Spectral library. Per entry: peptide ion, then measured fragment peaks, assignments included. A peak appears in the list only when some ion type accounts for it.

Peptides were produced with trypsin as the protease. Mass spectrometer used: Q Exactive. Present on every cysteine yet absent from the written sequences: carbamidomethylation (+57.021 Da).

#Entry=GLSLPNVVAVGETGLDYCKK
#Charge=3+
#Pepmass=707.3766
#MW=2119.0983
#	mass	relative abundance	ion
1	129.103	22	y(1)-H2O
2	130.087	5	y(1)-NH3
3	133.043	5	imm C(cam)
4	136.076	14	imm Y
5	143.118	95	a(2)
6	147.113	7	y(1)
7	171.113	58	b(2)
8	212.104	100	PN internal
9	240.135	51	b(3)-H2O
10	258.145	34	b(3)
11	275.208	7	y(2)
12	289.133	8	CK internal
13	311.172	83	PNV internal
14	410.242	21	PNVV internal
15	435.241	13	y(3)
16	481.278	18	PNVVA internal
17	580.347	7	PNVVAV internal
18	598.303	23	y(4)
19	713.330	17	y(5)
20	883.438	12	y(7)
21	984.487	13	y(8)
22	1170.552	27	y(10)
23	1171.546	31	y(10) iso1
24	1269.617	12	y(11)
25	1340.661	19	y(12)
$$$$
Estimated probability: 0.99

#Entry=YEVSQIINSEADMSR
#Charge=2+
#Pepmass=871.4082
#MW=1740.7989
#	mass	relative abundance	ion
1	102.055	4	imm E
2	136.076	62	imm Y
3	175.119	18	y(1)
4	187.107	8	VS internal
5	216.098	33	SQ internal
6	229.118	4	EV internal
7	265.119	57	a(2)
8	293.113	100	b(2)
9	297.155	7	VSQ-H2O internal
10	315.166	8	VSQ internal
11	329.182	11	SQI internal
12	392.179	10	b(3)
13	393.191	45	y(3)
14	508.213	4	y(4)
15	579.255	13	y(5)
16	795.330	21	y(7)
17	909.373	53	y(8)
18	1005.426	4	y(9)-NH3
19	1022.456	85	y(9)
20	1135.547	33	y(10)
21	1350.618	24	y(12)
$$$$
Estimated probability: 0.99